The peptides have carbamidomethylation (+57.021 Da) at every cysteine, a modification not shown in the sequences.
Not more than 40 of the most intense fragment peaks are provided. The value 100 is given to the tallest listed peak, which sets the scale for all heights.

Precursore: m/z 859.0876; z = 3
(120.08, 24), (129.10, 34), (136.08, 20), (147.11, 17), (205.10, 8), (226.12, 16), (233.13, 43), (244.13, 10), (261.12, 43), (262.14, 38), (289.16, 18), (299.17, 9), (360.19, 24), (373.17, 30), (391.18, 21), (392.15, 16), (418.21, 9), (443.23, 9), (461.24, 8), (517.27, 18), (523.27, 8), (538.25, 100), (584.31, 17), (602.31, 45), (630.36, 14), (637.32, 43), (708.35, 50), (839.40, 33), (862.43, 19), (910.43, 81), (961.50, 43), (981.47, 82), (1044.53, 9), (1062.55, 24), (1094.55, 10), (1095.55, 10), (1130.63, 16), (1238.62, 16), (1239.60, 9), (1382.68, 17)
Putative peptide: GSTDKLPYVTMGSGSLAAMAVFEDK
ID confidence: secure
Not ruled out: n/a
PTMs: none
Formula: C112H179N27O38S2
Precursor error: +2.5 ppm
Backbone bonds with an ion: 15 of 24
Protein match: Proteasome subunit beta type-7 (PSMB7, Q99436)
Measured neutral mass: 2574.241 Da
Residues whose order the peaks leave open: G1-L6, P7-Y8, M11-S13, G14-S15
Assigned peaks:
* 120.08 = immonium F
* 129.10 = y1-H2O
* 136.08 = immonium Y
* 147.11 = y1
* 233.13 = int PY-CO
* 244.13 = y2-H2O
* 261.12 = int PY
* 262.14 = y2
* 360.19 = int PYV
* 373.17 = y3-H2O
* 391.18 = y3
* 392.15 = int FED
* 461.24 = int PYVT
* 538.25 = y4
* 584.31 = b6-H2O
* 602.31 = b6
* 637.32 = y5
* 708.35 = y6
* 839.40 = y7
* 862.43 = b8
* 910.43 = y8
* 961.50 = b9
* 981.47 = y9
* 1044.53 = b10-H2O
* 1062.55 = b10
* 1094.55 = y10
* 1095.55 = y10 iso1
* 1238.62 = y12

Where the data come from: Taxonomy: Homo sapiens. Ions fragmented via HCD.